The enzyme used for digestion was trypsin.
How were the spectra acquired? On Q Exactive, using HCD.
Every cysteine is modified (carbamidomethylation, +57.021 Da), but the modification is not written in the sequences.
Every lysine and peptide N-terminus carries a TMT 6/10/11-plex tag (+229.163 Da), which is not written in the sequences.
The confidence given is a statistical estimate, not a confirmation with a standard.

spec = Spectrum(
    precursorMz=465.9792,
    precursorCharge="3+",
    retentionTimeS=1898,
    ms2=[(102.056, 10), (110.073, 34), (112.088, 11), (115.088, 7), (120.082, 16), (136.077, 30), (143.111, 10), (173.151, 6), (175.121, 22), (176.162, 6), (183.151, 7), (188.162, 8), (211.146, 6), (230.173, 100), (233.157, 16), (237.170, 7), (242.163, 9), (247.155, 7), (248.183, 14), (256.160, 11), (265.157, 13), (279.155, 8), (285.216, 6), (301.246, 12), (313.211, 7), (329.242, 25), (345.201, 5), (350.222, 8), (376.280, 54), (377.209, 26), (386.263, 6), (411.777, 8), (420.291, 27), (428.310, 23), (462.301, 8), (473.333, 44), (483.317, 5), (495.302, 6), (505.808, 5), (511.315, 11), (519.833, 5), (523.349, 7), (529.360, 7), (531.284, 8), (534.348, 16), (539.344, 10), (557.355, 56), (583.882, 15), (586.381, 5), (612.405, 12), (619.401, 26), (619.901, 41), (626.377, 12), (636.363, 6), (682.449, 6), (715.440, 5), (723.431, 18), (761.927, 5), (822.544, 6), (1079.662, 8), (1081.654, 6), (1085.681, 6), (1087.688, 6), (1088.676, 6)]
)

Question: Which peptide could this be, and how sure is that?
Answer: VVEPIRPK (prob. 98%)

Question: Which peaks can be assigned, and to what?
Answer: 230.173 -> whole tag, 557.355 -> b3, 376.280 -> y1, 473.333 -> y2, 420.291 -> y5^2, 329.242 -> b1, 428.310 -> b2, 534.348 -> y7^2, 301.246 -> a1, 612.405 -> y3-NH3, 112.088 -> R-NH3 immonium, 539.344 -> b3-H2O, 102.056 -> E immonium, 462.301 -> b6^2, 411.777 -> y5-NH3^2, 237.170 -> y2^2, 529.360 -> a3, 822.544 -> y5-NH3